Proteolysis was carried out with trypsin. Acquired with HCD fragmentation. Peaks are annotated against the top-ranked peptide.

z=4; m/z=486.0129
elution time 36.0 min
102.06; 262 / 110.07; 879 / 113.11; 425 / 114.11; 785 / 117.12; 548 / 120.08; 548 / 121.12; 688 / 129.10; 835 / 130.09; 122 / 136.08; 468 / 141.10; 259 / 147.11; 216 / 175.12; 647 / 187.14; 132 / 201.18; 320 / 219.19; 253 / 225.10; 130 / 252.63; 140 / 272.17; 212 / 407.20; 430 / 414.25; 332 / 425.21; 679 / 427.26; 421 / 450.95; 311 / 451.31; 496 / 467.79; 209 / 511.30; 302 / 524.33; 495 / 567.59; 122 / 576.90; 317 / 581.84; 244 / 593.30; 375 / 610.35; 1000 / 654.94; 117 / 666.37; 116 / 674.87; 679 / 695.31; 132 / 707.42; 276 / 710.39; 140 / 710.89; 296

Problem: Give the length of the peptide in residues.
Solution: The peptide is 19 residues long.

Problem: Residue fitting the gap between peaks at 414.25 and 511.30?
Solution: The step is 97.05; proline (P) has residue mass 97.05 and matches it.

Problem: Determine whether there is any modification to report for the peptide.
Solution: No, none to report.

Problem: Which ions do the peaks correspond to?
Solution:
y1 +R: 175.12
y4 +PAA: 414.25
y5 +P: 511.30
y7 +PV: 707.42
y9^2 +AR: 467.79
y10^2 +L: 524.33
y11^2 +D: 581.84
y12^2 +G: 610.35
y13^2 +E: 674.87
y14^2 +A: 710.39
b2 +HS: 225.10
b4 +VT: 425.21
b6 +PA: 593.30
b4-18: 407.20
b5-18^2: 252.63
Imm-E: 102.06
Imm-H: 110.07

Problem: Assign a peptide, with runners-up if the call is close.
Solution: HSVTPAEGDLARPVPPAAR
Probability correct: 99%

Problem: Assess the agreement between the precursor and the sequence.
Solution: m/z (calc) = 486.0130; error = -0.2 ppm.

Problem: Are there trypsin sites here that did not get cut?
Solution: No, none.

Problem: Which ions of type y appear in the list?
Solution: y1, y4, y5, y7, y9, y10, y11, y12, y13 and y14.